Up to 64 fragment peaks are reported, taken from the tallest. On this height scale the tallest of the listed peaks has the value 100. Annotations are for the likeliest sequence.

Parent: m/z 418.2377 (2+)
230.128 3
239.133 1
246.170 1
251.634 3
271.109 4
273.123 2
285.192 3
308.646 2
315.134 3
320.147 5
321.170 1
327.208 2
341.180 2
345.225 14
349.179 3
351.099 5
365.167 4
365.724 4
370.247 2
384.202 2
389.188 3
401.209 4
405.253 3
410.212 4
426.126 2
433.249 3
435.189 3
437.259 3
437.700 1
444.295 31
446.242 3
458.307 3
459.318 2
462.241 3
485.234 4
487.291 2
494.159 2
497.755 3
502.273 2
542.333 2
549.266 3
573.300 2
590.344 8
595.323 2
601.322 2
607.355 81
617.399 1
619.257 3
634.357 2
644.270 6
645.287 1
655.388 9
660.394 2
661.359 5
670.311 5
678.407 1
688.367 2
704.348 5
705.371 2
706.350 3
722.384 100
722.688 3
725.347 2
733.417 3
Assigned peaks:
y(3) +GIR: 345.225
y(4) +V: 444.295
y(5) +Y: 607.355
y(6) +D: 722.384
b(6): 661.359
internal-DYVG: 435.189
Best candidate: IDYVGIR
ID confidence: confident, 99%
Runners-up: nothing close
Chemical formula: C38H62N10O11; Matched intensity: 58%; Bonds covered: 5 of 6; Protein's organism: Flavobacterium johnsoniae; Neutral mass: 834.461 Da

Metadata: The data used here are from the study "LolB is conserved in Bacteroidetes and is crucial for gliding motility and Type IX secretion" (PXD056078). organism=Flavobacterium johnsoniae. The digest was prepared with trypsin. The measurements were made on timsTOF Pro.